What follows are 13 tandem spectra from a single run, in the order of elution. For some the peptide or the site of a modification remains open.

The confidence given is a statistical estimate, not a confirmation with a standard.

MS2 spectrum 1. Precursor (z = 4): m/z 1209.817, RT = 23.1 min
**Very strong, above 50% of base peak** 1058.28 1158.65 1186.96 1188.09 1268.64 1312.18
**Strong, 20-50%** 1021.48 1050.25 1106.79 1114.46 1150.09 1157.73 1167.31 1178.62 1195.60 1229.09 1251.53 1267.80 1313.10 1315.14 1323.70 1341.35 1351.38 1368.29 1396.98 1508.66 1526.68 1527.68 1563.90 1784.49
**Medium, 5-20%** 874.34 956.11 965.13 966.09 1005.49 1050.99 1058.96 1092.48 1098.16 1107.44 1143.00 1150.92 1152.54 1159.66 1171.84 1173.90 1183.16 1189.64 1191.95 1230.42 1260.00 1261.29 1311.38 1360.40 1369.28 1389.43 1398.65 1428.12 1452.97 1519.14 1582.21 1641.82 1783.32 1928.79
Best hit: not identified

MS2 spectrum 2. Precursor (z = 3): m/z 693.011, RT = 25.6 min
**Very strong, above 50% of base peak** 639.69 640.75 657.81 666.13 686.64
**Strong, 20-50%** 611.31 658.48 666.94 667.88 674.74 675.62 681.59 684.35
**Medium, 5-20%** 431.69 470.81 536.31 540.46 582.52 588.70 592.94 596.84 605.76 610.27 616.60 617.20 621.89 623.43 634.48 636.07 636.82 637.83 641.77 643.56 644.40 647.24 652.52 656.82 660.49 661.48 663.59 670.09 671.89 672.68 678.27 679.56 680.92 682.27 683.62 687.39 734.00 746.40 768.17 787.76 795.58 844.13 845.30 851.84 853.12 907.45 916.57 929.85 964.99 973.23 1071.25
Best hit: unknown

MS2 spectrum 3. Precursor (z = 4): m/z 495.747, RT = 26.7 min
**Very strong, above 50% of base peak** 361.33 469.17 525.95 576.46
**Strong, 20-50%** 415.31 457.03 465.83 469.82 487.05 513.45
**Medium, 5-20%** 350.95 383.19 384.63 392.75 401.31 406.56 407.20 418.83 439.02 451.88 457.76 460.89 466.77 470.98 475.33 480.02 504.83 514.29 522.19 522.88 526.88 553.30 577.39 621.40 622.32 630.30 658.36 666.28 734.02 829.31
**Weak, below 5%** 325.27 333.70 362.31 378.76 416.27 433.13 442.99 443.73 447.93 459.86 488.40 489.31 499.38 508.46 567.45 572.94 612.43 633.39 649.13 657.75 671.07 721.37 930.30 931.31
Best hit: unassigned

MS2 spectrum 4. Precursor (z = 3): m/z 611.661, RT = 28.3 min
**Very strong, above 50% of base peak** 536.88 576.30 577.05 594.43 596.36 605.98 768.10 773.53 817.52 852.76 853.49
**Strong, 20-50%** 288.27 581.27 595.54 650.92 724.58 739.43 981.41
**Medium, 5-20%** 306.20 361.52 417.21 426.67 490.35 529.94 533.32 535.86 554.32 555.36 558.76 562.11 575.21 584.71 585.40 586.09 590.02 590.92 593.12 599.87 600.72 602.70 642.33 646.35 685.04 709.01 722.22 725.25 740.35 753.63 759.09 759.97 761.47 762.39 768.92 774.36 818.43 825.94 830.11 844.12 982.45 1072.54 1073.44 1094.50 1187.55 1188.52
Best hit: no reliable match

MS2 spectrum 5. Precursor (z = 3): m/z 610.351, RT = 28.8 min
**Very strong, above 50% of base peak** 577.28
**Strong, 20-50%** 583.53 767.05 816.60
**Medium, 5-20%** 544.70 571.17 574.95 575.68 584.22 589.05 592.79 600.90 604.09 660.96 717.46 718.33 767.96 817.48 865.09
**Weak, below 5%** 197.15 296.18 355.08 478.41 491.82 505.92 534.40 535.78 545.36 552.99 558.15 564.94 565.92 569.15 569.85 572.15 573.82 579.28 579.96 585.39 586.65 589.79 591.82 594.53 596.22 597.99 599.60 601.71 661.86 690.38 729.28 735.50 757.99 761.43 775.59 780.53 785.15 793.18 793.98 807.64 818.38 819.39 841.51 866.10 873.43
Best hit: unassigned

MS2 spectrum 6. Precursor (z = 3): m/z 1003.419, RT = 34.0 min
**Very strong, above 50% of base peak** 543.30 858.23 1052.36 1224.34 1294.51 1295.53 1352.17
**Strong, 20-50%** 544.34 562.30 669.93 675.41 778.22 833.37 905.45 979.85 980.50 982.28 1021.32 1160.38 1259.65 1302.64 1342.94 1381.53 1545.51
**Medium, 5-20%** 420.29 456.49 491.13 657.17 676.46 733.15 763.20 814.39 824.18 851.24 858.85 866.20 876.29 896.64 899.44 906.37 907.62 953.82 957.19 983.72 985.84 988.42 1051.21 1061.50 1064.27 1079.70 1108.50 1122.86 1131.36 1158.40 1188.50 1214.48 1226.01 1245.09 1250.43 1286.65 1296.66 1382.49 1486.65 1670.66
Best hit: unknown

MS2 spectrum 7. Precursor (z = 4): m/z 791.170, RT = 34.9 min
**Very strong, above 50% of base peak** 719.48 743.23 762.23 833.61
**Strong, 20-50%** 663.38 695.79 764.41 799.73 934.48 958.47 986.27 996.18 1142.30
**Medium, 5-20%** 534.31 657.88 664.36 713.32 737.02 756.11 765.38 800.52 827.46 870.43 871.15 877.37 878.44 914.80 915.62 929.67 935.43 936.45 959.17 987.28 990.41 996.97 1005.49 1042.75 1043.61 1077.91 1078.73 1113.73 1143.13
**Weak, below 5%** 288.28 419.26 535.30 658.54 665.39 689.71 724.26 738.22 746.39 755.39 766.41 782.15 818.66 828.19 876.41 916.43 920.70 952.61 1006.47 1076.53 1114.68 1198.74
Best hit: none found

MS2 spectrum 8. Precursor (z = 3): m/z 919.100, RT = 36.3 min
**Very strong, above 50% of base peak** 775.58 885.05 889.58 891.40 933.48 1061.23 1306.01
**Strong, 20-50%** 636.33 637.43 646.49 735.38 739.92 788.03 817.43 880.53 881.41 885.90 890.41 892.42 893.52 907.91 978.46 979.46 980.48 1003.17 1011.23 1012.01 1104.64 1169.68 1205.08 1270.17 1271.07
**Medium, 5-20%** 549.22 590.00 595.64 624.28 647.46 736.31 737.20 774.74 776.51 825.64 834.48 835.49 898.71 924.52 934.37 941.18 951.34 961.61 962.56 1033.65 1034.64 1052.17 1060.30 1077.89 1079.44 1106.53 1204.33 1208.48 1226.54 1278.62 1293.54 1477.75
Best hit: no peptide assigned

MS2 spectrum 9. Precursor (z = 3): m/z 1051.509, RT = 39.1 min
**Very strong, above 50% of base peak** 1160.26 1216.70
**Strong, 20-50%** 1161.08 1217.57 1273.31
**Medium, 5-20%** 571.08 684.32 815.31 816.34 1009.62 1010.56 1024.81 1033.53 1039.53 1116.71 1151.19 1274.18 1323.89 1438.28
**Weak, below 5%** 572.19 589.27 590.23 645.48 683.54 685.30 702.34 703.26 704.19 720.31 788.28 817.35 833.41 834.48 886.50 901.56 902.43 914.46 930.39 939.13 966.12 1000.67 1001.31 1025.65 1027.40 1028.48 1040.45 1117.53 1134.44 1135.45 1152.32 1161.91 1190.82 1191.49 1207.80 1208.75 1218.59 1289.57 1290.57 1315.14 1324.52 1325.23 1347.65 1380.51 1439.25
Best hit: no reliable match

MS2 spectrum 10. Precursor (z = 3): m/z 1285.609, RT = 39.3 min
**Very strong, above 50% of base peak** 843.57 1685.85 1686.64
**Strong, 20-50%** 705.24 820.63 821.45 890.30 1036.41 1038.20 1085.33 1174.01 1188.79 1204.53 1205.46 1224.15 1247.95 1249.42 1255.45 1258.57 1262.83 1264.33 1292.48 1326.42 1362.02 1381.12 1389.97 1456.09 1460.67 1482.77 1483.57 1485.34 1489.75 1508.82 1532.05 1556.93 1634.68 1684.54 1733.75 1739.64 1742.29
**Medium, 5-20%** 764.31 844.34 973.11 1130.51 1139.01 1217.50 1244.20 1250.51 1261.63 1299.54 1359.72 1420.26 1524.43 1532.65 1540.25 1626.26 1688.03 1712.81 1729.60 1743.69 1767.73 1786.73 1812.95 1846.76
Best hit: unidentified

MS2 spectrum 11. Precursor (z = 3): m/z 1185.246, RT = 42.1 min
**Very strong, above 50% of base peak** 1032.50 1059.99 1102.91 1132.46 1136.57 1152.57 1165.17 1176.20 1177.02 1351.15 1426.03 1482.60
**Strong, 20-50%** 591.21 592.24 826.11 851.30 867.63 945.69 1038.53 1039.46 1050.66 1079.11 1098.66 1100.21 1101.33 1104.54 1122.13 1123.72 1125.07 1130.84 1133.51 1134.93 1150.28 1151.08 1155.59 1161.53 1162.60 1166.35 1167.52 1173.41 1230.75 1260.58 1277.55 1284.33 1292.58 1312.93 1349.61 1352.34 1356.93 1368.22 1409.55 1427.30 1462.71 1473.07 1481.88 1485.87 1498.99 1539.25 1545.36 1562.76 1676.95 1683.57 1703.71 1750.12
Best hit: unassigned

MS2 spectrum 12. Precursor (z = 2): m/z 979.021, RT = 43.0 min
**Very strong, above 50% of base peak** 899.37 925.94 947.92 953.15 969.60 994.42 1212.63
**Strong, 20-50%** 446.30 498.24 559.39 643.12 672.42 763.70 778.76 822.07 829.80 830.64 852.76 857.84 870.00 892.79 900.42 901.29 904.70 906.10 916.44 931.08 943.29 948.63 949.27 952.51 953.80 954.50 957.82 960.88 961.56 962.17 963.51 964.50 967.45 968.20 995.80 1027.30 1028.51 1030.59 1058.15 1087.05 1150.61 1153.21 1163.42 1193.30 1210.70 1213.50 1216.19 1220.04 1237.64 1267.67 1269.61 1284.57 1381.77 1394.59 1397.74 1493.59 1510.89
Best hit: no peptide assigned

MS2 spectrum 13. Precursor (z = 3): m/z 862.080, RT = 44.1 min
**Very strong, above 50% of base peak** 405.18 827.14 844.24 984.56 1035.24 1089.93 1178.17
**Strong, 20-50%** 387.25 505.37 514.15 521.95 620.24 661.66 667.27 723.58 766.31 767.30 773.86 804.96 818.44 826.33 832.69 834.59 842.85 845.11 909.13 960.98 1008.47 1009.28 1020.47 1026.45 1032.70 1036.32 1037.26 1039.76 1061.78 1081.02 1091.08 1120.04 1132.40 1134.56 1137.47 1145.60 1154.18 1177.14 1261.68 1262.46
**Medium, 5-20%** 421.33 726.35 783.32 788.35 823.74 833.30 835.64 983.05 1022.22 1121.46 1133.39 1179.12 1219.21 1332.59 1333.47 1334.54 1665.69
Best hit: unidentified

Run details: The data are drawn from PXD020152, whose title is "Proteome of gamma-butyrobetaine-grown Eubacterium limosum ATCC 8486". Sample: Eubacterium limosum. Recorded for this sample: strain: ATCC 8486; genome: CP019962.1; material: cells; treatment: gamma-butyrobetaine as growth substrate; dose: 50 mM; medium: defined anaerobic low salt medium. The proteins were cleaved with trypsin. Run on Orbitrap Fusion. MS2 resolution: low (0.5 m/z tolerance).